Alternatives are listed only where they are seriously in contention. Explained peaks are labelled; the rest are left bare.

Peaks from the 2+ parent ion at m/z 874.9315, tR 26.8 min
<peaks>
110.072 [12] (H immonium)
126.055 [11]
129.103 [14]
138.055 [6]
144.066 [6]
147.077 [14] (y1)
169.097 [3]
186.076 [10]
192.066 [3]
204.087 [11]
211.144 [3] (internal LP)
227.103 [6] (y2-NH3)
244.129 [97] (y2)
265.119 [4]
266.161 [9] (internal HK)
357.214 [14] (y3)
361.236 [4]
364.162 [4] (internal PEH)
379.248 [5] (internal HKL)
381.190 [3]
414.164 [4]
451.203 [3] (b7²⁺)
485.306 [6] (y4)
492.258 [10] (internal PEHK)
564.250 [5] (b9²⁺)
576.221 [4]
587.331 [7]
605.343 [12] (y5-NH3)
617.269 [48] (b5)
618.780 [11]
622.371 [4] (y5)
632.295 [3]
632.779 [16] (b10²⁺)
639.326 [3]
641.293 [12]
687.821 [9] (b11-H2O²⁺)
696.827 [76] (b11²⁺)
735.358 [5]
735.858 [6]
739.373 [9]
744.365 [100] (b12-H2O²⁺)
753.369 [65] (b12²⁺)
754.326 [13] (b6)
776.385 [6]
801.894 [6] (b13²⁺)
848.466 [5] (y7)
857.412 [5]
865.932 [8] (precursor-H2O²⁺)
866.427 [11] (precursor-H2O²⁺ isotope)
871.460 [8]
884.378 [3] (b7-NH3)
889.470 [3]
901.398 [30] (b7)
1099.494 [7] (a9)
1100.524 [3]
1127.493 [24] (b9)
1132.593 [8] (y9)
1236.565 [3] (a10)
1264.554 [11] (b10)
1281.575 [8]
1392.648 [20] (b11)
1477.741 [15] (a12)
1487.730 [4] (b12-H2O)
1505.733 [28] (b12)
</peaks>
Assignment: [Gln->pyro-Glu]-QSRFDHFPEHKLPQ
Assignment confidence: 0.99
Modified residues: cyclisation to pyroglutamate on the N-terminus
Monoisotopic mass: 1747.8431 Da
Precursor mass error: +3.1 ppm
Matched intensity: 81%
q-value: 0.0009
Stretches of unproven order: Q1-D5, P8-E9

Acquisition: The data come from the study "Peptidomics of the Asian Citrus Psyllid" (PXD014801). This sample is of Diaphorina citri origin. Peptides extracted with phenol, chloroform/methanol or TCA/acetone methods, separated by centrifugal ultrafiltration, desalted, and analysed by high-resolution LC-MS/MS on an Orbitrap Fusion Lumos. No protease digestion was performed before the peptides were measured. Acquisition instrument: Orbitrap Fusion Lumos.